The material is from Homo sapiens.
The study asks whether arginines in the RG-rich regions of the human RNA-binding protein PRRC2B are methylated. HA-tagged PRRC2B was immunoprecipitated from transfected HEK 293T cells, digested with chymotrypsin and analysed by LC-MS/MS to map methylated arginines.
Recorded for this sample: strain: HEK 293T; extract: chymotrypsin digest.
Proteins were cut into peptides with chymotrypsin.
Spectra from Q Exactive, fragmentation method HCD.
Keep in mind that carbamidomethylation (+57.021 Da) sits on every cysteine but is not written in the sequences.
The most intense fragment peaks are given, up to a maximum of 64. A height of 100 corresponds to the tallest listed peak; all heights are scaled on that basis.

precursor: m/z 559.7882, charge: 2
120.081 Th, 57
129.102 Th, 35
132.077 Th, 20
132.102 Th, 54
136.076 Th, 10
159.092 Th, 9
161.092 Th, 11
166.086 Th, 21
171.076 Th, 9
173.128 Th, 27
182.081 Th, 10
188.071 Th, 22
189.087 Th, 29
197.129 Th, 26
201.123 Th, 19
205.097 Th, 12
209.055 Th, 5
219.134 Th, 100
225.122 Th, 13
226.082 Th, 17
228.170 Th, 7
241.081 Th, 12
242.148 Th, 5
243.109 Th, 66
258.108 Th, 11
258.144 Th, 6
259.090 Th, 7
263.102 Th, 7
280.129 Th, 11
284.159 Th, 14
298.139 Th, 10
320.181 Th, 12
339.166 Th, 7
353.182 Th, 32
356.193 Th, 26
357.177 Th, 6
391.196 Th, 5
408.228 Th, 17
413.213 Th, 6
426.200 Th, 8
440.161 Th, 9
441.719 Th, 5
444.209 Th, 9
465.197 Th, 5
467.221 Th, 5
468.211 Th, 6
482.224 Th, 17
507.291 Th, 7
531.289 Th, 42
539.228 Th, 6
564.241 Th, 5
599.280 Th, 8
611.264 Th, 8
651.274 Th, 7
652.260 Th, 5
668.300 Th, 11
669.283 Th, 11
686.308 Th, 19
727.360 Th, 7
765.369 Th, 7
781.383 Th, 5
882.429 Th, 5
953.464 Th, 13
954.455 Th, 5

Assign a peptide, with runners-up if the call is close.
1. NQLGADSLTSL, probability 99%

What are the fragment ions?
132.102 (y1), 219.134 (y2), 320.181 (y3), 243.109 (b2), 356.193 (b3), 413.213 (b4), 599.280 (b6), 686.308 (b7), 201.123 (y2-H2O), 226.082 (b2-NH3), 339.166 (b3-NH3), 467.221 (b5-NH3), 668.300 (b7-H2O), 669.283 (b7-NH3), 781.383 (b8-H2O), 882.429 (b9-H2O), 242.148 (int(LGA)), 357.177 (int(LGAD))

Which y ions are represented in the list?
y1, y2 and y3.

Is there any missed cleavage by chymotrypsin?
The enzyme failed to cut after L3 and L8, giving a count of 2.